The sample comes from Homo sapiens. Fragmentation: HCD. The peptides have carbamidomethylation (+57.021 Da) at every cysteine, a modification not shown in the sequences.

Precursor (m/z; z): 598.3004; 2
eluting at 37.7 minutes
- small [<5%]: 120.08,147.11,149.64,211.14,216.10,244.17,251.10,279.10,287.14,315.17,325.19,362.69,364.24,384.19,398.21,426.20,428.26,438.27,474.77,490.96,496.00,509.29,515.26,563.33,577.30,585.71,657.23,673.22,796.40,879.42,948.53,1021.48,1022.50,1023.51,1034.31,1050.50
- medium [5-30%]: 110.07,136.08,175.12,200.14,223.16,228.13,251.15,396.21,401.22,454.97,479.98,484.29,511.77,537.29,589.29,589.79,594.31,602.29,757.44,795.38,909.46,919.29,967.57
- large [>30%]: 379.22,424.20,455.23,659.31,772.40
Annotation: 175.12 -> y1 +R, 401.22 -> y3 +PE, 515.26 -> y4 +N, 602.29 -> y5 +S, 659.31 -> y6 +G, 772.40 -> y7 +I, 909.46 -> y8 +H, 455.23 -> y8(2+), 511.77 -> y9(2+) +L, 287.14 -> b2 +[Acetyl]-ML, 424.20 -> b3 +H, 537.29 -> b4 +I, 594.31 -> b5 +G, 795.38 -> b7 +SN, 1021.48 -> b9 +PE, 384.19 -> y3-NH3, 396.21 -> a3, 509.29 -> a4, 589.29 -> parent-H2O(2+), 589.79 -> parent-NH3(2+), 223.16 -> internal LH-CO, 251.15 -> internal LH, 364.24 -> internal LHI, 110.07 -> immonium H
Possible identities:
  [Acetyl]-MLHIGSNPER (near certain)
Precursor error: +3.9 ppm; Share of listed intensity explained: 74%; Protein match: Transcription factor EB (TFEB, P19484); Protein positions: 146-155; Organism: Homo sapiens; Order taken from the database: P8-E9